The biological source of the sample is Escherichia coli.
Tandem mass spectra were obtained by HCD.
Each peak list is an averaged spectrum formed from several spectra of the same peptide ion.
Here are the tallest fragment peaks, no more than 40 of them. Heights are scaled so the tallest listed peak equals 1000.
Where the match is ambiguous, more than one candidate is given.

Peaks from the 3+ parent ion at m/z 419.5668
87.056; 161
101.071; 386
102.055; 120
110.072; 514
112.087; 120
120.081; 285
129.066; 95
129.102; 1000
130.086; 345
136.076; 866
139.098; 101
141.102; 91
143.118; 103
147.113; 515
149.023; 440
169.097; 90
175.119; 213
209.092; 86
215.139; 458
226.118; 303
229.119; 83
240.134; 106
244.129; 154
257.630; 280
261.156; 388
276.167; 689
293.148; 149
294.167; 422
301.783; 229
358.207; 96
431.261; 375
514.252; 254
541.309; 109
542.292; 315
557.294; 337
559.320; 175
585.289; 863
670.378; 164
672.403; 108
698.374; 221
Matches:
- RHYGALQGLNK [99%]
Intensity explained: 70% | Bond coverage: 8 of 10 | Source protein: 2,3-bisphosphoglycerate-dependent phosphoglycerate mutase (gpmA, P62707) | Location: 90-100
Fragment matches:
87.056; 161 <imm. N>
101.071; 386 <imm. Q>
102.055; 120 <unassigned>
110.072; 514 <imm. H>
112.087; 120 <imm. R-NH3>
120.081; 285 <unassigned>
129.066; 95 <GA internal>
129.102; 1000 <y1-H2O+>
130.086; 345 <y1-NH3+>
136.076; 866 <imm. Y>
139.098; 101 <unassigned>
141.102; 91 <unassigned>
143.118; 103 <unassigned>
147.113; 515 <y1+>
149.023; 440 <unassigned>
169.097; 90 <unassigned>
175.119; 213 <unassigned>
209.092; 86 <unassigned>
215.139; 458 <unassigned>
226.118; 303 <unassigned>
229.119; 83 <b3++>
240.134; 106 <unassigned>
244.129; 154 <y2-NH3+>
257.630; 280 <b4++>
261.156; 388 <y2+>
276.167; 689 <unassigned>
293.148; 149 <b5++>
294.167; 422 <b2+>
301.783; 229 <unassigned>
358.207; 96 <unassigned>
431.261; 375 <y4+>
514.252; 254 <b4+>
541.309; 109 <unassigned>
542.292; 315 <y5-NH3+>
557.294; 337 <a5+>
559.320; 175 <y5+>
585.289; 863 <b5+>
670.378; 164 <a6+>
672.403; 108 <y6+>
698.374; 221 <b6+>